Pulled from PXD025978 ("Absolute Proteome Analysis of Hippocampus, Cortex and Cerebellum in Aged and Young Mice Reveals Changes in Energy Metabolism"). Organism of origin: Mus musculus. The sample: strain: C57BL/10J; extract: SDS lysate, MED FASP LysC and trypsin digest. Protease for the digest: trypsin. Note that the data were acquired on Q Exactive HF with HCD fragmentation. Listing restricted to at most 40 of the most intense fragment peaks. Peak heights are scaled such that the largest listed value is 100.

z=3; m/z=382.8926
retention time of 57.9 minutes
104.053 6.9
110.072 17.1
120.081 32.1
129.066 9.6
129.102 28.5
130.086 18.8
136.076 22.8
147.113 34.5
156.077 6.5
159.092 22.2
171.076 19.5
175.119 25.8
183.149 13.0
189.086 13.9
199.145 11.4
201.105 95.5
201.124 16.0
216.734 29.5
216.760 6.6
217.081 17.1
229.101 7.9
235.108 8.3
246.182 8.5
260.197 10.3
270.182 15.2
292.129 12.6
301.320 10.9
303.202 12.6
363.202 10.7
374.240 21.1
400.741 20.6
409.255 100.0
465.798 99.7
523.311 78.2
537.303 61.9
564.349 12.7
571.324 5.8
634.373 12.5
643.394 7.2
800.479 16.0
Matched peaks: y1 +R = 175.12, y4 +YII = 564.35, y6++ +PR = 409.26, y7++ +I = 465.80, y8++ +D = 523.31, b2 +TD = 217.08, y6-NH3 = 800.48, y6-NH3++ = 400.74, a2 = 189.09, int. PRYII = 643.39, imm Y = 136.08
Top hit: TDIPRYIIR
Reliability: 0.65
Other possibilities: TDLPRYIIR, probability 0.35
The sequence fits with Ile and with Leu.
Precursor neutral mass: 1145.656 Da